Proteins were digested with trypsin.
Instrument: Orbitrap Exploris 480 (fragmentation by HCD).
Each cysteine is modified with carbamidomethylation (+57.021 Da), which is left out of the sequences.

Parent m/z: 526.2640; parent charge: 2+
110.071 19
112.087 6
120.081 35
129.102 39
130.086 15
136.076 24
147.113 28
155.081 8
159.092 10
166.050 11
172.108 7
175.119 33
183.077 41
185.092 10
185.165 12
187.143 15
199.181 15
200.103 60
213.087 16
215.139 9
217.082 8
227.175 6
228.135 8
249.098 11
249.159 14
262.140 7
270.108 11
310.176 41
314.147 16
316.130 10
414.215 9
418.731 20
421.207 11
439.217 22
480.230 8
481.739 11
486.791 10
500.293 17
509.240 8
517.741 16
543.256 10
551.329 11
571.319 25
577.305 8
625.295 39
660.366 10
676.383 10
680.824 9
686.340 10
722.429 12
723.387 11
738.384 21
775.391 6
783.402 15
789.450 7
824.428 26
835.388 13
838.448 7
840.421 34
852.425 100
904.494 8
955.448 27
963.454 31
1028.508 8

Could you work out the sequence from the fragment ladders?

Precursor m/z = 526.2640, charge = 2+, neutral mass = 1050.513 Da.

y series, C-terminal residue first, counted from water plus a proton (19.018):
y1 147.113: +128.095 = K
y2 310.176: +163.063 = Y
y3 439.217: +129.041 = E
y4 625.295: +186.078 = W
y5 738.384: +113.089 = L/I
y6 852.425: +114.041 = N
Last y -> MH+ (whole peptide): 199.10 = a mass that would fit A + Q

b ions, from the N-terminus, starting at a proton (1.007):
b2 200.103: +199.096 = a mass that would fit A + Q
b3 314.147: +114.044 = N

The steps fix (199.096 Da)NLWEYK, where a mass stands for residues that they leave open. Read L as L or I.

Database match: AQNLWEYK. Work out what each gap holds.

199.096 = AQ (calculated 199.096)
Calculated mass 1050.513 Da; observed 1050.513 Da.

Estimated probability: 99%
Identified fragments: y6 at 852.425, b2 at 200.103, b2-NH3 at 183.077, y2 at 310.176, y1-H2O at 129.102, y4 at 625.295, y7-NH3 at 963.454, y1 at 147.113, Imm-Y at 136.076, y3 at 439.217, y5 at 738.384, b3 at 314.147, y1-NH3 at 130.086, y3-H2O at 421.207, y7-H2O++ at 481.739, Imm-W at 159.092, int(NLWE) at 543.256, int(WE) at 316.130, int(NLW) at 414.215, int(NL) at 228.135, a2 at 172.108